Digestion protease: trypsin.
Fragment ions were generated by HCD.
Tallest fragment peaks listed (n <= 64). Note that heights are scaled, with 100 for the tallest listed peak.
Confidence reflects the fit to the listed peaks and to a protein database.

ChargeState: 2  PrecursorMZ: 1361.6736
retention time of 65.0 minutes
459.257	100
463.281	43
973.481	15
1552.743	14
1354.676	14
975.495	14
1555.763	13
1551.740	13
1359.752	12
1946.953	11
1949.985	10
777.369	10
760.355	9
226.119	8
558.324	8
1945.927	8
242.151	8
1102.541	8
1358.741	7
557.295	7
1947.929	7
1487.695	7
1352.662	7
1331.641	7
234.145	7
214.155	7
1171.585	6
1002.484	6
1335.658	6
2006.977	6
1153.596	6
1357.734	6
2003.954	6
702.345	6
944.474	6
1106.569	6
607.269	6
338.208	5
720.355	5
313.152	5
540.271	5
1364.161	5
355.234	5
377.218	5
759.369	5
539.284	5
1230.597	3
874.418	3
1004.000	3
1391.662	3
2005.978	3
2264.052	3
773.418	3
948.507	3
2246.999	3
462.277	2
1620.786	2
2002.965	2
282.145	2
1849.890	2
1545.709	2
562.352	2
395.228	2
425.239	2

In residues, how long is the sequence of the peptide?
A total of 26 residues.

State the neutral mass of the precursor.
2721.333 Da. Working: subtract the proton mass 1.00728 from the m/z, then multiply by 2.

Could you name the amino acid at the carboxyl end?
Lysine, i.e. K.

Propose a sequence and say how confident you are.
QLLSDYGPPSLGYTQGTGNSQVPQSK [almost certain]

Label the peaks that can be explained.
214.155 → a(2)
226.119 → int. PQ
234.145 → y(2)
242.151 → b(2)
282.145 → int. PPS
338.208 → b(3)-NH3
355.234 → b(3)
395.228 → int. PPSL
425.239 → b(4)-NH3
459.257 → y(4)
539.284 → b(5)-H2O
540.271 → b(5)-NH3
557.295 → b(5)
558.324 → y(5)
702.345 → b(6)-H2O
720.355 → b(6)
759.369 → b(7)-H2O
760.355 → b(7)-NH3
773.418 → y(7)
777.369 → b(7)
874.418 → b(8)
944.474 → y(9)
973.481 → y(19)²⁺
1102.541 → y(11)
1153.596 → b(11)-H2O
1171.585 → b(11)
1230.597 → y(12)
1331.641 → y(13)
1352.662 → parent-H2O²⁺
1391.662 → b(13)
1551.740 → y(15)
1552.743 → y(15)+i
1620.786 → b(15)
1945.927 → y(19)
2002.965 → y(20)
2003.954 → y(20)+i
2264.052 → b(22)

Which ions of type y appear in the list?
y2, y4, y5, y7, y9, y11, y12, y13, y15, y19 and y20.

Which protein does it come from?
Cyclin-dependent kinase 2-associated protein 1 (CDK2AP1, O14519), residues 37 to 62.

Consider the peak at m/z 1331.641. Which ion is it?
You are looking at y(13) at m/z 1331.641, which corresponds to the last 13 residues (TQGTGNSQVPQSK), charge 1+.